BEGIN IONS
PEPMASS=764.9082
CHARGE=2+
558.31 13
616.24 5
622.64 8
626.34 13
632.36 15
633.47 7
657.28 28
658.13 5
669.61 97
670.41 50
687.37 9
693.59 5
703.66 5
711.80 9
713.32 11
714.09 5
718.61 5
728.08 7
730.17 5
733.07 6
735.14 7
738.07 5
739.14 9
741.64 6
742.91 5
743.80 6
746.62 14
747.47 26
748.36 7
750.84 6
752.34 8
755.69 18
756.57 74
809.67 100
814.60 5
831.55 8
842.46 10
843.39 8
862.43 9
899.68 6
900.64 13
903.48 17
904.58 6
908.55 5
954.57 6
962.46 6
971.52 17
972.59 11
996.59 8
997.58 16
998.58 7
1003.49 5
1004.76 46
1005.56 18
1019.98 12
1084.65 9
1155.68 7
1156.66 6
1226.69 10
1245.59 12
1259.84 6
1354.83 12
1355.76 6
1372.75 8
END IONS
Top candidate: RLINESEEIAAQR [99%]
PTMs: none; Monoisotopic mass: 1527.8005 Da; Intensity explained: 17%; Bonds covered: 8 of 12; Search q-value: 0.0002; Order not shown by the fragments: L2-E5, Q12-R13
Fragment assignments: {"558.31": "y5", "626.34": "b5", "687.37": "y6", "713.32": "b6", "842.46": "b7", "903.48": "y8", "904.58": "y8 13C", "954.57": "b8-NH3", "971.52": "b8", "972.59": "b8 13C", "1084.65": "b9", "1155.68": "b10", "1156.66": "b10 13C", "1226.69": "b11", "1372.75": "y12"}

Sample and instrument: This one is from Chlamydomonas reinhardtii. The sample: run type: fraction series; strain: UTEX 2337 (cell wall-less); material: whole cells; extract: nuclear extract (CelLytic PN kit); method: size exclusion fractionation (BioSep-SEC-s4000), Orbitrap Fusion; fraction: 27. The protein sample was treated with trypsin for digestion. Fragment m/z values are accurate only to about 0.5.